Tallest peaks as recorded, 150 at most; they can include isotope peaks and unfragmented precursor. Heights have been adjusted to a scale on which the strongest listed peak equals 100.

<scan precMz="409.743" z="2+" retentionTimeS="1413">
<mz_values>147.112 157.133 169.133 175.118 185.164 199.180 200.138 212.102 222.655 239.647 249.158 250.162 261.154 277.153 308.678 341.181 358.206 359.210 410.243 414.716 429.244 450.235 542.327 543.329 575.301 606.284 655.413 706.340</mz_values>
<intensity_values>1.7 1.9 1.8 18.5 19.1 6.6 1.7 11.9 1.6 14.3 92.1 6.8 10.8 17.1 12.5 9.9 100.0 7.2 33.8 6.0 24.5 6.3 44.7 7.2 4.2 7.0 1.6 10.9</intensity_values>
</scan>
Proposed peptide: YIIAPNK (confident)
Mods: none; Formula: C39H63N9O10; Explained intensity: 70%; Bonds covered: 6 of 6; Order not shown by the fragments: none
Fragment annotation:
y1: 147.112
PN internal: 212.102
a2: 249.158
a2 isotope: 250.162
y2: 261.154
b2: 277.153
y3-NH3: 341.181
y3: 358.206
y3 isotope: 359.210
y4: 429.244
y5: 542.327
y5 isotope: 543.329
y6: 655.413

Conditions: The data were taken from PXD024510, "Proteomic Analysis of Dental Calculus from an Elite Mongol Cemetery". Recorded for this sample: organism: Homo sapiens; material: dental calculus (archaeological); extract: SP3 protein extraction, trypsin digest. Protease used: trypsin. Spectra from Q Exactive.